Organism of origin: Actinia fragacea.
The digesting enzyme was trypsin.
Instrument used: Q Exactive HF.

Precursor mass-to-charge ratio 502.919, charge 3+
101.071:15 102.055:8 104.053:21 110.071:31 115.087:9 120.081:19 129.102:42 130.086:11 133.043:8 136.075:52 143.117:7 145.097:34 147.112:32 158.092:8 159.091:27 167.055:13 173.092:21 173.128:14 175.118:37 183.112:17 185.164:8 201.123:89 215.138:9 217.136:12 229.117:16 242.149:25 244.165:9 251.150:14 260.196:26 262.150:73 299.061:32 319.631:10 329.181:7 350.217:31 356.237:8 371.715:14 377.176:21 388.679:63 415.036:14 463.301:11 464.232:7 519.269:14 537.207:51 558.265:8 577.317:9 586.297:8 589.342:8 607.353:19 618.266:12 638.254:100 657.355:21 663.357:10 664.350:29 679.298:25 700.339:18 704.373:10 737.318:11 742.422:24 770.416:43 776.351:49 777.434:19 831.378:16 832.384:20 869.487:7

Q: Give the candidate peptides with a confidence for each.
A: LVHLSGYVTC[+57.0215]DSR
Posterior probability: 99%

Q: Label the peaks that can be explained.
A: 110.071 = imm H, 133.043 = imm C(cam), 136.075 = imm Y, 158.092 = y1-NH3, 175.118 = y1, 185.164 = a2, 262.150 = y2, 319.631 = y5(2+), 350.217 = b3, 377.176 = y3, 463.301 = b4, 537.207 = y4, 589.342 = b6-H2O, 607.353 = b6, 638.254 = y5, 737.318 = y6, 742.422 = a7, 770.416 = b7, 869.487 = b8

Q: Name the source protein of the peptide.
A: Uncharacterized protein LOC116294986 (LOC116294986, A0A6P8HTI4, Actinia tenebrosa), residues 63 to 75.

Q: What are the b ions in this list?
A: b3, b4, b6, b7 and b8.

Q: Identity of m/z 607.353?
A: m/z 607.353 is labelled b6, which refers to the first 6 residues (LVHLSG), charge 1+.